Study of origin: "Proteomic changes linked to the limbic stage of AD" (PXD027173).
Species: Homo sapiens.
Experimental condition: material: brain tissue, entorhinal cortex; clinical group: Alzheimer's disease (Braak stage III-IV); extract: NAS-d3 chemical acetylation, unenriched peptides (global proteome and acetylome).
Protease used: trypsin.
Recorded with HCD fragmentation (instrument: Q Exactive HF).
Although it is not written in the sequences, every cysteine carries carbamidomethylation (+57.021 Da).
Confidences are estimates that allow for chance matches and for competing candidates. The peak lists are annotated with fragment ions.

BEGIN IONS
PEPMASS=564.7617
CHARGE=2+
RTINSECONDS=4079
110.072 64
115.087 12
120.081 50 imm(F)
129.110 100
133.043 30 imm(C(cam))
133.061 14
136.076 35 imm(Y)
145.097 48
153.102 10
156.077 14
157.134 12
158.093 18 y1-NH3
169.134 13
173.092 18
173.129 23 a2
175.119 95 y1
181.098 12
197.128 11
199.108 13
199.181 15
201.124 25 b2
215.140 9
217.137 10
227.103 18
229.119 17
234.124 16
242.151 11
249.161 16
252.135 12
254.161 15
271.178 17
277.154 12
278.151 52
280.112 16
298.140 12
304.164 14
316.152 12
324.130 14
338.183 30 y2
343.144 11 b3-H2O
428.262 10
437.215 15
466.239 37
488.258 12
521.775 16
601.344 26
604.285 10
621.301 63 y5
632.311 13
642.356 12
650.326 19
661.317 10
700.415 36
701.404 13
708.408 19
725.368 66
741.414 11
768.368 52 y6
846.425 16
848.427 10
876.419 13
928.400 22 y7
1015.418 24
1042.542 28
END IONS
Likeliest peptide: LSCFGPEYR
Match probability: 99%
Bonds covered: 5 of 8
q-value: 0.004
Precursor neutral mass: 1127.509 Da